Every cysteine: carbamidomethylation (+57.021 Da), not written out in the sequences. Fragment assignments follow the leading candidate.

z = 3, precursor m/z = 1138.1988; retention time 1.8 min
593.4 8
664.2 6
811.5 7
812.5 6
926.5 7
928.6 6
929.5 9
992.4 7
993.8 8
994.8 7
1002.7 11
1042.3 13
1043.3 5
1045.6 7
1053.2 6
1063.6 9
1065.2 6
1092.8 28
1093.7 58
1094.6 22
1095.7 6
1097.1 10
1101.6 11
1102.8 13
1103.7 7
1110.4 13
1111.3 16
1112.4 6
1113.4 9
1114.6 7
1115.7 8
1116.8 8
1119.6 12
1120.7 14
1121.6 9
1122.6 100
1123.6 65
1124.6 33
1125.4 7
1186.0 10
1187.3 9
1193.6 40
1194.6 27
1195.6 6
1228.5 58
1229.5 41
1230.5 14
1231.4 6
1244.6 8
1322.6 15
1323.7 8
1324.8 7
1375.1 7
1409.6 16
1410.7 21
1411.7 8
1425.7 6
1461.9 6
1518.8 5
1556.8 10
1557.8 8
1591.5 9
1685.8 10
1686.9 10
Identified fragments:
y5+	593.4
y7+	811.5
y8+	926.5
b17++	1002.7
b9+	1042.3
b9+ M+1	1043.3
y20++	1092.8
b19-H2O++	1101.6
b19++	1110.4
y10+	1122.6
y10+ M+1	1123.6
y11+	1193.6
b10+	1228.5
b10+ M+1	1229.5
b22++	1244.6
y12+	1322.6
y12+ M+1	1323.7
b24++	1375.1
y13+	1409.6
b25++	1410.7
y14+	1556.8
y14+ M+1	1557.8
b28++	1591.5
y15+	1685.8
y15+ M+1	1686.9
Ranking:
1) GQEHALENYWPVM[+15.9949]GVEFSEAPVDFATLFGR [near certain]
Mods: oxidation on M13; Formula: C156H222N38O47S; Backbone bonds with an ion: 13 of 29; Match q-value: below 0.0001; Residues whose order the peaks leave open: G1-Y9, P11-V15, P21-V22, T26-F28, G29-R30

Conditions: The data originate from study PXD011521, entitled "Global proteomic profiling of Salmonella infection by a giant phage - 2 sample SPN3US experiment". The study profiles the proteome of Salmonella enterica serovar Typhimurium cells infected with the giant phage SPN3US. It compares them with an uninfected culture at 20 minutes post infection. Each sample's gel lane was cut into six slices that were analysed separately. The proteins underwent trypsin digestion. Analysis was carried out on LTQ Orbitrap Velos. The fragment scans are low resolution (about ±0.5 m/z).